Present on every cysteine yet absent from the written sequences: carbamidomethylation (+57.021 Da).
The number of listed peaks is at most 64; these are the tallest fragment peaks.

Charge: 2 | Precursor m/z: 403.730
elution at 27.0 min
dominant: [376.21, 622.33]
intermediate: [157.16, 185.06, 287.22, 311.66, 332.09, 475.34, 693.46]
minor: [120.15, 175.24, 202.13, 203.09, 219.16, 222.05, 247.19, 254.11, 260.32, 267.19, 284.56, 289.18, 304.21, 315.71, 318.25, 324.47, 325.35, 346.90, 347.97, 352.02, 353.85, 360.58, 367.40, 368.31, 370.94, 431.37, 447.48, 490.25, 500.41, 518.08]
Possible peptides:
- IAFVSNR - low, 50%
- LAFVSNR - low, 50%
Leucine and isoleucine cannot be told apart here.
Precursor neutral mass: 805.445 Da
Peak labels (best match): 157.16 (a2 or y1-H2O), 185.06 (b2), 311.66 (y5++), 332.09 (b3), 376.21 (y3), 431.37 (b4), 475.34 (y4), 622.33 (y5), 693.46 (y6)

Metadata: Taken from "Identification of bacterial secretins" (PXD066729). The study identifies the proteins forming slime-secreting nozzle structures in gliding myxobacteria and cyanobacteria. Nozzle-enriched fractions from cell envelopes of Myxococcus xanthus and several filamentous cyanobacteria were purified by density gradients and analysed by mass spectrometry to identify PilQ/GspD family secretins. Sample conditions: organism: Microcoleus autumnalis (Phormidium autumnale); material: cell envelope. The proteins underwent trypsin digestion. Note that the data were acquired on LTQ Orbitrap Elite with CID fragmentation. Fragment masses are of low resolution, good to about 0.5 m/z.